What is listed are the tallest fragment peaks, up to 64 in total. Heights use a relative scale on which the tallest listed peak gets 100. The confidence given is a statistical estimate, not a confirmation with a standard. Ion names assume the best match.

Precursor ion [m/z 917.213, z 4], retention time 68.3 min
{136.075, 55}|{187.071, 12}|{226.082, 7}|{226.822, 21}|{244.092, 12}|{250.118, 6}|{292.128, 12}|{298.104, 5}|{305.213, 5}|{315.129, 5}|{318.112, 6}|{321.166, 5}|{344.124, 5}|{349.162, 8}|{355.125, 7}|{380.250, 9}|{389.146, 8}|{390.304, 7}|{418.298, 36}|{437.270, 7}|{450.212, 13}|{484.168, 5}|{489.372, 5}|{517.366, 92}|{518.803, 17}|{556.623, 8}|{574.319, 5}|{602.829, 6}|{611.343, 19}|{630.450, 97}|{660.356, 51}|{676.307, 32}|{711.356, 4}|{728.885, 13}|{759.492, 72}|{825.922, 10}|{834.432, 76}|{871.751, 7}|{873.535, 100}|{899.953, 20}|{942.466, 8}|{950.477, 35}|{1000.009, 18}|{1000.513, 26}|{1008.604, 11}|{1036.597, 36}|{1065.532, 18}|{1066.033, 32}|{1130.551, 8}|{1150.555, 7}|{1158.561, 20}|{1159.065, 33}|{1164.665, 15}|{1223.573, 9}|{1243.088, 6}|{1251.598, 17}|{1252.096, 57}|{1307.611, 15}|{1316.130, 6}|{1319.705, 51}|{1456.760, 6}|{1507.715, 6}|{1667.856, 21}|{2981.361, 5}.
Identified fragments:
| m/z | ion |
|---|---|
| 450.212 | y(4) |
| 676.307 | y(6) +PE |
| 1319.705 | y(9) +PNK[+304.2071] |
| 660.356 | y(9)^2 |
| 1456.760 | y(10) +H |
| 728.885 | y(10)^2 |
| 834.432 | y(12)^2 +PN |
| 556.623 | y(12)^3 |
| 899.953 | y(13)^2 +M |
| 950.477 | y(14)^2 +T |
| 1000.009 | y(15)^2 +V |
| 1065.532 | y(16)^2 +M |
| 1158.561 | y(18)^2 +GE |
| 1251.598 | y(20)^2 +GE |
| 418.298 | b(1) +[+304.2071]-L |
| 517.366 | b(2) +V |
| 630.450 | b(3) +I |
| 759.492 | b(4) +E |
| 873.535 | b(5) +N |
| 1036.597 | b(6) +Y |
| 1164.665 | b(7) +Q |
| 602.829 | y(8)-H2O^2 |
| 825.922 | y(12)-NH3^2 |
| 1243.088 | y(20)-NH3^2 |
| 390.304 | a(1) |
| 489.372 | a(2) |
| 1008.604 | a(6) |
| 187.071 | internal GE |
| 226.082 | internal EN-H2O |
| 244.092 | internal EN |
| 292.128 | internal YQ |
| 315.129 | internal QGE |
| 318.112 | internal GEM |
| 349.162 | internal PNH |
| 136.075 | imm(Y) |
| 305.213 | tag ion |
| 1000.513 | y(15)^2 M+1 |
| 1066.033 | y(16)^2 M+1 |
| 1159.065 | y(18)^2 M+1 |
Sequence: [+304.2071]-LVIENYQGEGEMVTMPNHPNK[+304.2071]PEMGSR
How sure: 99%
Modifications: a TMTpro tag on the N-terminus and a TMTpro tag on K21
Chemical formula: C145[13C]14H255N39[15N]4O49S3
Explained intensity: 80%
Neutral mass: 3664.823 Da

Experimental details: Peptides were generated by digestion with trypsin. The spectra were recorded on Orbitrap Fusion Lumos.